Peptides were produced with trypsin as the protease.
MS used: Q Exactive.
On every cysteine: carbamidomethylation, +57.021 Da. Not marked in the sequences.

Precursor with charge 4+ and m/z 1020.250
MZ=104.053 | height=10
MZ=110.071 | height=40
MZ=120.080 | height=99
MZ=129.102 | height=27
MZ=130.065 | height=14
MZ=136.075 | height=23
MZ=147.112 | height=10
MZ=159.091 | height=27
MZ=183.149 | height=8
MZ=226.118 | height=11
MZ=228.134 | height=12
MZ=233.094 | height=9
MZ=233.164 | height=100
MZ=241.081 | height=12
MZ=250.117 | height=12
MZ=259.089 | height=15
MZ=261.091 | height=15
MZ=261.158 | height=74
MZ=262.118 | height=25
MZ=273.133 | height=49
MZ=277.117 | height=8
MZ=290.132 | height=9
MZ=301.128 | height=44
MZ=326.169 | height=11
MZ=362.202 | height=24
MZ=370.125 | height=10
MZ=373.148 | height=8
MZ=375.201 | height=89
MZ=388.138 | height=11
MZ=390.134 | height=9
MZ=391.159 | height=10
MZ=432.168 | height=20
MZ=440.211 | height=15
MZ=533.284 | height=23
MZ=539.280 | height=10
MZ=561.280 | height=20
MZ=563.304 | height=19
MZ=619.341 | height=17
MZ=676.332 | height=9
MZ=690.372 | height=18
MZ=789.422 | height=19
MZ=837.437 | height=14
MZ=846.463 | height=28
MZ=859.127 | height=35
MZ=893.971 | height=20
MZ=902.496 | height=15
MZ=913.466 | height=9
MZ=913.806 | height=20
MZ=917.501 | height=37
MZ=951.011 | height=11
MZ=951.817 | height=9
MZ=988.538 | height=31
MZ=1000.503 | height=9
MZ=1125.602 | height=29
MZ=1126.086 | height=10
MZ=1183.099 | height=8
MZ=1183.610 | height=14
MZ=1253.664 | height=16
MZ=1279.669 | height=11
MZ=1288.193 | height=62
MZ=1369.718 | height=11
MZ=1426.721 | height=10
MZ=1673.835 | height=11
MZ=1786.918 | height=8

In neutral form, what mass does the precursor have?
The expression (m/z − 1.00728) × 4 evaluates to 4076.971 Da.

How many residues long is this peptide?
Residue count: 37.

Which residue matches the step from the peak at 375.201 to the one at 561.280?
The peaks are 186.079 apart, matching tryptophan (W) with residue mass 186.079.

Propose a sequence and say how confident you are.
  FINWMEEEFNYPLDNVHLLGYSLGAHAAGVAGSLTNK, probability 99%

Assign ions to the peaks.
y1	147.112
y3	362.202
y6	619.341
y7	690.372
y9	846.463
y10	917.501
y11	988.538
y12	1125.602
y12(2+)	563.304
y14	1253.664
y18	1673.835
y18(2+)	837.437
y19	1786.918
y19(2+)	893.971
y24(2+)	1183.099
y26(2+)	1288.193
y26(3+)	859.127
y27(2+)	1369.718
y27(3+)	913.466
y28(2+)	1426.721
y29(3+)	1000.503
b2	261.158
b3	375.201
b4	561.280
y1-H2O	129.102
y26-NH3(2+)	1279.669
a2	233.164
a4	533.284
IN internal	228.134
ME-CO internal	233.094
ME internal	261.091
FN internal	262.118
NW-CO internal	273.133
EF internal	277.117
NW internal	301.128
PLD internal	326.169
EFN-H2O internal	373.148
MEE internal	390.134
EFN internal	391.159
NWM internal	432.168
PLDN internal	440.211
PLDNV internal	539.280
imm M	104.053
imm H	110.071
imm F	120.080
imm Y	136.075
imm W	159.091
y27(3+)+i	913.806
y24(2+)+i	1183.610

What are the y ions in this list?
y1, y3, y6, y7, y9, y10, y11, y12, y14, y18, y19, y24, y26, y27, y28 and y29.